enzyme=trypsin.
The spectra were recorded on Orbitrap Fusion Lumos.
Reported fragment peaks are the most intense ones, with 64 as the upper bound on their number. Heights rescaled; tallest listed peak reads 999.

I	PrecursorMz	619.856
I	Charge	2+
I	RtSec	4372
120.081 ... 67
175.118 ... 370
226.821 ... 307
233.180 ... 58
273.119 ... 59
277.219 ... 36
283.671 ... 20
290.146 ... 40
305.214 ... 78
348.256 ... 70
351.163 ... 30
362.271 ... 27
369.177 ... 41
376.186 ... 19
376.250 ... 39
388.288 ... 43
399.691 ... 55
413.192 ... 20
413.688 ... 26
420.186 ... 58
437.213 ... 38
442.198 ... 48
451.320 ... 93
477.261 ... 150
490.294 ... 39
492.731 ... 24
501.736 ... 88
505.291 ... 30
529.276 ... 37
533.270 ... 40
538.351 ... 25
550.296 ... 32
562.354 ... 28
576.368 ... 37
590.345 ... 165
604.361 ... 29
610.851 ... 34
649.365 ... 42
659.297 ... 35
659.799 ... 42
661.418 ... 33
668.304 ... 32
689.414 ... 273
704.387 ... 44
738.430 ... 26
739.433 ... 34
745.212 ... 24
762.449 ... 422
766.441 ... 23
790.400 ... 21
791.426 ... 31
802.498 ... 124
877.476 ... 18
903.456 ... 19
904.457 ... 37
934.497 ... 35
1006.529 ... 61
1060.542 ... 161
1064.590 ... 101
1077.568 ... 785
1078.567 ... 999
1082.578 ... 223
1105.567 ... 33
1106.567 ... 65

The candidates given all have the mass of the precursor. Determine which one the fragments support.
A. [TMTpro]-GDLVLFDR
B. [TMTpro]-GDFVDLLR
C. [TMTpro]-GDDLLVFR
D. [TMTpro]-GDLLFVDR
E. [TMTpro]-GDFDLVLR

Best fit: A
Matching b and y ions: 12 for A, 5 for B, 5 for C, 8 for D and 5 for E.

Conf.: 99%
Annotated peaks:
120.08,immonium F
175.12,y1
273.12,y2-NH3
290.15,y2
305.21,cleaved tag
376.19,internal-LFD
420.19,y3-NH3
437.21,y3
477.26,b2
533.27,y4-NH3
550.30,y4
562.35,a3
590.35,b3
610.85,p-H2O++
649.37,y5
661.42,a4
689.41,b4
762.45,y6
802.50,b5
877.48,y7
1064.59,b7